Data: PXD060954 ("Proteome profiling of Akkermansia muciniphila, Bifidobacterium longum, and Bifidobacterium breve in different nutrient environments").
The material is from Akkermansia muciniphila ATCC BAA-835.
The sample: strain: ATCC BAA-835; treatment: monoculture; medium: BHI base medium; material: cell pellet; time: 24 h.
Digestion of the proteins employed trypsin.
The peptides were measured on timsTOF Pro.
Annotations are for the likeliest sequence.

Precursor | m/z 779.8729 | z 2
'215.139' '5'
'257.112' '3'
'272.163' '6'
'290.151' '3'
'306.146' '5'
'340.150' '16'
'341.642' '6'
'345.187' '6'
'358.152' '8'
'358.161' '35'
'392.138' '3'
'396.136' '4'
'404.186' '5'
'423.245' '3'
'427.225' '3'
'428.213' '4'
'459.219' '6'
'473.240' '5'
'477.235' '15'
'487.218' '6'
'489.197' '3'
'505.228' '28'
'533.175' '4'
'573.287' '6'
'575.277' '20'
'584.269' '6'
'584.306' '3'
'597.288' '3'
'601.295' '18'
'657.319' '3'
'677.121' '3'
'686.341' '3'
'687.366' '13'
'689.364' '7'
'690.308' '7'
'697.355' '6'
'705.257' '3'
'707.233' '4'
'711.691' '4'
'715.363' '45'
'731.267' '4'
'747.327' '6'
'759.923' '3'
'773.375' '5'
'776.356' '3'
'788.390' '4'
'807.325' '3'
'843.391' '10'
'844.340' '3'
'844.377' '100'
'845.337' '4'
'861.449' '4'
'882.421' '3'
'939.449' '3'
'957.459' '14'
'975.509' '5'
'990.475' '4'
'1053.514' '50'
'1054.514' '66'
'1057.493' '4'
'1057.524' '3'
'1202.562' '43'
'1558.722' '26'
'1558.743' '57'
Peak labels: y_8 (844.377), y_10 (1054.514), precursor (1558.743), b_6 (715.363), b_3 (358.161), b_4 (505.228), y_5 (575.277), y_11 2+ (601.295), b_3-H2O (340.150), a_4 (477.235), y_9 (957.459), a_6 (687.366), y_6 (690.308), b_4-H2O (487.218), y_7 (747.327), b_5-H2O (584.269), b_6-H2O (697.355), IDFP internal (473.240), a_2 (215.139), y_9-H2O (939.449)
Peptide: EIDFPIPGN(deam)DDAVR [99%]
Chemical formula: C68H103N17O25 | Monoisotopic mass: 1557.7311 Da | Explained intensity: 62% | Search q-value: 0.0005 | Order not shown by the fragments: E1-D3, D10-R14